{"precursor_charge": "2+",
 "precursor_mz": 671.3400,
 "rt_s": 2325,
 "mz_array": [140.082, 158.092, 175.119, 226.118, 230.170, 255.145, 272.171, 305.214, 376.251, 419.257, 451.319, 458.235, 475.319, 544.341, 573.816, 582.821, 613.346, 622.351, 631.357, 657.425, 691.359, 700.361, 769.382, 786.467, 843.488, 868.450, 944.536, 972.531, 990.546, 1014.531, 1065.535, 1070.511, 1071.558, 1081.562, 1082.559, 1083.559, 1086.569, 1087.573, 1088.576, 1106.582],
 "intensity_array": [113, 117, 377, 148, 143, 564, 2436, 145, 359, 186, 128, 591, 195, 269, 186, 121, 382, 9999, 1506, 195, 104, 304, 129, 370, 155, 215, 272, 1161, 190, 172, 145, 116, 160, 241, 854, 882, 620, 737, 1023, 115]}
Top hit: [TMTpro]-AVS[Phospho]LEGEPR
Match confidence: confident, 99%
Modified residues: a TMTpro tag on the N-terminus and phosphorylation on S3 | Molecular formula: C48[13C]7H94N13[15N]2O21P | Error: -0.6 ppm | Matched intensity: 68% | Backbone bonds with an ion: 6 of 8 | From protein: Disks large homolog 2 (DLG2, Q15700) | Neutral mass: 1340.665 Da
Peak assignments:
ion	m/z
y1-NH3+	158.092
y1+	175.119
y2-NH3+	255.145
y2+	272.171
whole tag	305.214
b1+	376.251
y4+	458.235
b2+	475.319
b3-H3PO4+	544.341
precursor-H3PO4++	622.351
b4-H3PO4+	657.425
y6+	700.361
y7-H3PO4+	769.382
b5-H3PO4+	786.467
b6-H3PO4+	843.488
y8-H3PO4+	868.450
b7-H3PO4+	972.531
b7+	1070.511

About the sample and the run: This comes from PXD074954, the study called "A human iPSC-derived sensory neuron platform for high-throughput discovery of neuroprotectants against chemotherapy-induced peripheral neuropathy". The material is from Homo sapiens. Sample details: run type: fraction series; extract: Fe-NTA phosphopeptide enrichment; fraction: 7. Enzyme: trypsin. Instrument: Orbitrap Ascend, HCD.